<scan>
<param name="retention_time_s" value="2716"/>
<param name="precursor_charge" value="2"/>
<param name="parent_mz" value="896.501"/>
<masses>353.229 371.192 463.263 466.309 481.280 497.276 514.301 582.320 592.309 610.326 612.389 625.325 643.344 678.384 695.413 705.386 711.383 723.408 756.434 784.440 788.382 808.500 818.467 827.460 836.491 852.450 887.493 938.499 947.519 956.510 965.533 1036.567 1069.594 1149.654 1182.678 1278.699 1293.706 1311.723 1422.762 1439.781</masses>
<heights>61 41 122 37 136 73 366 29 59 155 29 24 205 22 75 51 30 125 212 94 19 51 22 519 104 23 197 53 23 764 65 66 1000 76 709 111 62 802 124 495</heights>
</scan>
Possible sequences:
1. (-17.03)-QLKQELLEAIEPLER - 99%
Mods: cyclisation to pyroglutamate on the N-terminus
Theoretical neutral mass: 1790.9778 Da
Explained intensity: 94%
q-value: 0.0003
Neutral mass: 1790.987 Da
Residues the ladder does not order: Q1-L2, P12-R15
Fragment annotation: 371.192 is int. QEL | 481.280 is b4 | 497.276 is y4-NH3 | 514.301 is y4 | 592.309 is b5-H2O | 610.326 is b5 | 643.344 is y5 | 695.413 is a6 | 711.383 is y12-H2O++ | 723.408 is b6 | 756.434 is y6 | 784.440 is y13++ | 808.500 is a7 | 827.460 is y7 | 836.491 is b7 | 887.493 is precursor-H2O++ | 938.499 is y8-H2O | 947.519 is b8-H2O | 956.510 is y8 | 965.533 is b8 | 1036.567 is b9 | 1069.594 is y9 | 1149.654 is b10 | 1182.678 is y10 | 1278.699 is b11 | 1293.706 is y11-H2O | 1311.723 is y11 | 1422.762 is y12-NH3 | 1439.781 is y12

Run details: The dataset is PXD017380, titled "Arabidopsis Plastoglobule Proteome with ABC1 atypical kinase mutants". Material from Arabidopsis thaliana was analysed. The study asks how loss of ABC1 atypical kinases changes the protein composition of chloroplast plastoglobules and thylakoids in Arabidopsis. Wild type and null mutants abc1k1, abc1k3 and abc1k6 were grown on soil, and plastoglobule and thylakoid proteins were separated on two gels (biological replicates). Each lane was cut into gel slices and analysed by label-free LC-MS/MS. Sample conditions: strain: Col-0; time: 2.5 weeks growth; medium: soil, 16 hour photoperiod. Protease for the digest: trypsin. The experiment used Q Exactive as its mass spectrometer.